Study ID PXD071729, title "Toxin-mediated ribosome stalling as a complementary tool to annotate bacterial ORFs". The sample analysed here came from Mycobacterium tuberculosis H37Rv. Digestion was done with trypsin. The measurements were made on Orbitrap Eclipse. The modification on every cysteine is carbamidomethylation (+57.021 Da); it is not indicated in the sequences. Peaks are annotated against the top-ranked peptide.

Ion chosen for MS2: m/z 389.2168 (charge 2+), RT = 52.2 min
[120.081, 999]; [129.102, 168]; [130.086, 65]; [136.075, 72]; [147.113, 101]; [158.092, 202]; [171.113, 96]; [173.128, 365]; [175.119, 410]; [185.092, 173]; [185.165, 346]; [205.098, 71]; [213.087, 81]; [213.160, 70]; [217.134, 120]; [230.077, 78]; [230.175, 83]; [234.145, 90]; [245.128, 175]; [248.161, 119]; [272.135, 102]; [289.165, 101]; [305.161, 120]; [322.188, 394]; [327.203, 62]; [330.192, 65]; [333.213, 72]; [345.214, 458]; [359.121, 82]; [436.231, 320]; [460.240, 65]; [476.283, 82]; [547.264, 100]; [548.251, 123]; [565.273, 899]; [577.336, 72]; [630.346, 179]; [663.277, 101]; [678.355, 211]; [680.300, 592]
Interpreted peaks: 175.12 [y1] | 289.17 [y3] | 436.23 [y4] | 565.27 [y5] | 678.36 [y6] | 213.16 [b2] | 158.09 [y1-NH3] | 272.14 [y3-NH3] | 547.26 [y5-H2O] | 548.25 [y5-NH3] | 185.17 [a2] | 205.10 [int FG] | 120.08 [F immonium]
Possible identities: {"VLEFGGR": 0.95}
Error: +1.2 ppm
Intensity explained: 49%
Backbone bonds with an ion: 5 of 6
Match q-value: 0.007
Taxon: Mycobacterium tuberculosis
Neutral mass: 776.419 Da
Order not fixed by the main ion series: none